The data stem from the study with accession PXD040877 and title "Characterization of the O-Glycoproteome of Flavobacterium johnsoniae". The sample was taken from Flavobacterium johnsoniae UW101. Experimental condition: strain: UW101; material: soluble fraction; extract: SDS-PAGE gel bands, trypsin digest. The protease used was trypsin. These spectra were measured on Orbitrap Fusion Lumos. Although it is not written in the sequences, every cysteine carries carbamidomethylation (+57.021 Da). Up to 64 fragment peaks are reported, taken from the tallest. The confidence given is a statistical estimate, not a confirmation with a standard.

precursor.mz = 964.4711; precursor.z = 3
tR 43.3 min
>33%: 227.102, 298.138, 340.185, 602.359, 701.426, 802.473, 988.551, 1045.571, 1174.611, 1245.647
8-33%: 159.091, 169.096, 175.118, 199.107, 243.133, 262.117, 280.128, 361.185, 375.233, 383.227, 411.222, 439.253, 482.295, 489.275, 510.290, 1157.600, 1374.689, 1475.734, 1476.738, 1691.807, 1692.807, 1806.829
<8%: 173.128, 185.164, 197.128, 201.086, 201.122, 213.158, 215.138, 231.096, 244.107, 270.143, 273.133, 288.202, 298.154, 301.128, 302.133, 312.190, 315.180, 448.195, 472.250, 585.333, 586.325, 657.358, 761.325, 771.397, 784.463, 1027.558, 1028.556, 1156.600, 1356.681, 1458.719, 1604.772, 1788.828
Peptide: APEIVFNWKDSETEAEGWTVINSLR
Confidence: 99%
Other contenders: none
Modifications: none
Molecular formula: C130H195N33O42
Monoisotopic mass: 2890.4137 Da
Mass error: -7.7 ppm
Matched intensity: 97%
Cleavages seen: 22 of 24
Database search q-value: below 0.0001
Species: Flavobacterium johnsoniae
Ions assigned:
159.091 imm. W
169.096 b_2
173.128 int(TV-CO)
175.118 y_1
185.164 int(IV-CO)
199.107 int(PE-CO)
201.086 int(EA)
201.122 int(TV)
213.158 int(IV)
215.138 int(EI-CO)
227.102 int(PE)
231.096 int(ET)
243.133 int(EI)
244.107 int(GW)
262.117 int(FN)
270.143 a_3
273.133 int(NW-CO)
280.128 b_3-H2O
288.202 y_2
298.138 b_3
301.128 int(NW)
302.133 int(TEA)
315.180 int(WK)
340.185 int(PEI)
361.185 int(VFN)
375.233 y_3
383.227 a_4
411.222 b_4
439.253 int(PEIV)
448.195 int(FNW)
472.250 y_4-NH3
482.295 a_5
489.275 y_4
510.290 b_5
585.333 y_5-NH3
602.359 y_5
657.358 b_6
701.426 y_6
771.397 b_7
784.463 y_7-H2O
802.473 y_7
988.551 y_8
1027.558 y_9-H2O
1028.556 y_9-NH3
1045.571 y_9
1156.600 y_10-H2O
1157.600 y_10-NH3
1174.611 y_10
1245.647 y_11
1356.681 y_12-H2O
1374.689 y_12
1458.719 y_13-NH3
1475.734 y_13
1476.738 y_13 iso1
1604.772 y_14
1691.807 y_15
1692.807 y_15 iso1
1788.828 y_16-H2O
1806.829 y_16